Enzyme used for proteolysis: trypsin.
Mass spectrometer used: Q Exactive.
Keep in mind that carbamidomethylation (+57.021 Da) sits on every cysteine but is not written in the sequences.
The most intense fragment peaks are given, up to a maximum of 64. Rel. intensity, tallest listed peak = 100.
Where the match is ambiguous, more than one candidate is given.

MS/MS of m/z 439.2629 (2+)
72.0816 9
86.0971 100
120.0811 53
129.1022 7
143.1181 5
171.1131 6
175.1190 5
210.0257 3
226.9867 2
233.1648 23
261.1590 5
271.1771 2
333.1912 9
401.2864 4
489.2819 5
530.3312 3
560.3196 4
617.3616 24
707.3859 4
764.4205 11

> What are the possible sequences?
1. LFSELLR: very strong

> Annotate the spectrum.
ion	m/z
Imm-L/I	86.0971
Imm-F	120.0811
y5	617.3616
a2	233.1648
y1	175.1190
b2	261.1590
y3	401.2864
y4	530.3312
y2-NH3	271.1771

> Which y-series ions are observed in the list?
y1, y3, y4 and y5.